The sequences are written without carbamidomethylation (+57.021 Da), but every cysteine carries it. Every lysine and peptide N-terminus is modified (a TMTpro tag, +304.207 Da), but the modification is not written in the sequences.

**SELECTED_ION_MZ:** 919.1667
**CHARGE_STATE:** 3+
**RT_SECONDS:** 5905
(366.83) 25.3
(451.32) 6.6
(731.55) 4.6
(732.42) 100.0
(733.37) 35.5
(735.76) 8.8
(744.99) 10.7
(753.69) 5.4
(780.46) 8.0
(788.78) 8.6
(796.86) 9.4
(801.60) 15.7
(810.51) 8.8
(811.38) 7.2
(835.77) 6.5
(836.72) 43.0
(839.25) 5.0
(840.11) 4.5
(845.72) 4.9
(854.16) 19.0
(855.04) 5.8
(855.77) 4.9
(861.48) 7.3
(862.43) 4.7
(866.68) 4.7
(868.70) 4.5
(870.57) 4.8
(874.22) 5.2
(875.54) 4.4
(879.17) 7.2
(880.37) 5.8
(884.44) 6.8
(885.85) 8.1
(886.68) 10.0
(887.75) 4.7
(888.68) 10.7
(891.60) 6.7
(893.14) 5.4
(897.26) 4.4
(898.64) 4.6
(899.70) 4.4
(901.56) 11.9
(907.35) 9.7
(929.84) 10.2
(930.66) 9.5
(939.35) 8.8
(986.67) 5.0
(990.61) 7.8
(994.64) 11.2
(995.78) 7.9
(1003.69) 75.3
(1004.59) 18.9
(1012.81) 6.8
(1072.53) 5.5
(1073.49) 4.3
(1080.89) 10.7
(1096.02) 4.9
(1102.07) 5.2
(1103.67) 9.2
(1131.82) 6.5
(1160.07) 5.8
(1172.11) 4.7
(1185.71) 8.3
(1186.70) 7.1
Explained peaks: {"y1": 451.32, "y4": 732.42, "y4++": 366.83, "y5": 861.48, "b5": 886.68, "b6": 1072.53, "b7": 1185.71, "b10++": 744.99, "b11++": 810.51, "b12++": 854.16, "b11-H2O++": 801.60, "b13-H2O++": 888.68, "b15-H2O++": 1003.69, "y4 isotope": 733.37, "y5 isotope": 862.43, "b5 isotope": 887.75, "b6 isotope": 1073.49, "b7 isotope": 1186.70}
Best match: QLLNLWISDTMSSTEPPSK
Assignment confidence: very likely
Theoretical neutral mass: 2754.4759 Da | Precursor error: +0.9 ppm | Share of listed intensity explained: 50% | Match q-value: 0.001 | From protein: GTP-binding protein 10 (GTPBP10, A4D1E9) | Protein positions: 358-376 | Precursor neutral mass: 2754.478 Da

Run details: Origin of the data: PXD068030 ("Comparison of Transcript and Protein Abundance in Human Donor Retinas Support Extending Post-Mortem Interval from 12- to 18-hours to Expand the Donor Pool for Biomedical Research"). Species sampled: Homo sapiens. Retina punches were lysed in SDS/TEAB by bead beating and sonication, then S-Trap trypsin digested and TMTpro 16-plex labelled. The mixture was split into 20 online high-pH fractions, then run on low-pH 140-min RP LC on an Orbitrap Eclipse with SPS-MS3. Sample conditions: material: retina (macular punch inferior to fovea); mixed in multiplex: post-mortem interval 12 h and 18 h, 7 donors; fraction: high pH fraction 34% acetonitrile. Digestion: trypsin. Spectra were recorded on Orbitrap Eclipse using CID fragmentation. MS2 resolution: low (0.5 m/z tolerance).